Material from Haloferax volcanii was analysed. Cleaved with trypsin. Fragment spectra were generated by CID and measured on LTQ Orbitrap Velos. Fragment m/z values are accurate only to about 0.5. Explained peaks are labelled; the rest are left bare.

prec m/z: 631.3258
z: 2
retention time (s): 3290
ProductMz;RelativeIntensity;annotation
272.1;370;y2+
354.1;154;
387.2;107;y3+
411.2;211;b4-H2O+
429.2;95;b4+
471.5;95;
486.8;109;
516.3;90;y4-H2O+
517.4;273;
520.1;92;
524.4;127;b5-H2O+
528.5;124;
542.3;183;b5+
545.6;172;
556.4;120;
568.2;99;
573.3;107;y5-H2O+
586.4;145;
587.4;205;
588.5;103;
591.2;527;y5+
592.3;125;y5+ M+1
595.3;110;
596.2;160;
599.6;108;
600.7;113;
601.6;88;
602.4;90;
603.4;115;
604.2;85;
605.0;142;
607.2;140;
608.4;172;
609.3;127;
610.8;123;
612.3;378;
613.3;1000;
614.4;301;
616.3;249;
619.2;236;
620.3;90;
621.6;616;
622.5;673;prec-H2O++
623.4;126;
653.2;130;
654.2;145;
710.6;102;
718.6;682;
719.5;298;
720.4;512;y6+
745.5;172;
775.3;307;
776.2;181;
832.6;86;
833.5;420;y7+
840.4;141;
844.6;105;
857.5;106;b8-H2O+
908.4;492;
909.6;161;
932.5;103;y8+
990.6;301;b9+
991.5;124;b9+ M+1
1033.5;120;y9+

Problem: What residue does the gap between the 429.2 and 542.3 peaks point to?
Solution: For a gap of 113.1, the match is leucine or isoleucine (L/I), with residue mass 113.1.

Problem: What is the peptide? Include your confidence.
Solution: EVTVIEGFDPR
Conf.: 99%